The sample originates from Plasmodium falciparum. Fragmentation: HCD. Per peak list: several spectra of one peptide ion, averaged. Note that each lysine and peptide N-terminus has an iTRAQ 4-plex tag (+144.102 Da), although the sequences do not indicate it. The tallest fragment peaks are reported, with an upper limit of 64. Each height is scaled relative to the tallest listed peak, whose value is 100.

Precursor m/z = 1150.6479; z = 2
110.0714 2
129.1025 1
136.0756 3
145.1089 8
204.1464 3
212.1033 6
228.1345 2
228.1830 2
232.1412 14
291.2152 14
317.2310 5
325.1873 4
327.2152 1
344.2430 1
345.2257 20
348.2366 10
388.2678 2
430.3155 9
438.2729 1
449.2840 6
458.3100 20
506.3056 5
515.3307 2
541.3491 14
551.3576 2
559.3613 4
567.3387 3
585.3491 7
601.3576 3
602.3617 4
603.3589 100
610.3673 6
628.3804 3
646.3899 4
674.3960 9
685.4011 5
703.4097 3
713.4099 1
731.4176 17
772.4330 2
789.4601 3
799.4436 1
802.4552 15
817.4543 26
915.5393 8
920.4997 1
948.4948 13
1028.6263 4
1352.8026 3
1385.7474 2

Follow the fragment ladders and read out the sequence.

With m/z 1150.6479 and charge 2+, the precursor has a neutral mass of 2299.281 Da.

The y series goes from the C-terminus, and its starting value is water plus a proton (19.018):
y1 291.2152: +272.1974 = K(+144.10)
y2 348.2366: +57.0214 = G
y3 449.2840: +101.0474 = T
y4 506.3056: +57.0216 = G
y5 603.3589: +97.0533 = P
y6 674.3960: +71.0371 = A
y7 731.4176: +57.0216 = G
y8 802.4552: +71.0376 = A
y9 915.5393: +113.0841 = L/I
y10 1028.6263: +113.0870 = L/I
y(n) 1352.8026: +324.1763 = a gap of unknown composition
The last y ion falls 947.49 short of MH+, which corresponds to a gap of unknown composition

b series, N-terminal residue first, counted from a proton (1.007):
b1 232.1412: +231.1339 = S with the terminal +144.10
b2 345.2257: +113.0845 = L/I
b3 458.3100: +113.0843 = L/I
b4 559.3613: +101.0513 = T
b5 646.3899: +87.0286 = S
b6 703.4097: +57.0198 = G
b7 817.4543: +114.0446 = N
b8 948.4948: +131.0405 = M
b(n) 1385.7474: +437.2526 = a gap of unknown composition

Sequence with mass gaps: SLLTSGNM[gap 324.1763]LLAGAPGTGK. Any L could be I.

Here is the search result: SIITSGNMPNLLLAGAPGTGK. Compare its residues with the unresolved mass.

- PNL: calculated 324.180, observed 324.1763
Calculated mass 2299.281 Da; observed 2299.281 Da.

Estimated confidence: 0.99
Peak identities:
whole tag: 145.1089
a1: 204.1464
int(PN): 212.1033
int(NL): 228.1345
b1: 232.1412
y1: 291.2152
a2: 317.2310
int(PNL): 325.1873
b2-18: 327.2152
b2: 345.2257
y2: 348.2366
a3: 430.3155
int(PNLL): 438.2729
y3: 449.2840
b3: 458.3100
y4: 506.3056
b4-18: 541.3491
int(PNLLL): 551.3576
b4: 559.3613
y5-18: 585.3491
y5: 603.3589
y12(2+): 628.3804
b5: 646.3899
y6: 674.3960
b6-18: 685.4011
b6: 703.4097
y7-18: 713.4099
y7: 731.4176
a7: 789.4601
y15(2+): 799.4436
y8: 802.4552
b7: 817.4543
y9: 915.5393
a8: 920.4997
b8: 948.4948
y10: 1028.6263
y13: 1352.8026
b12: 1385.7474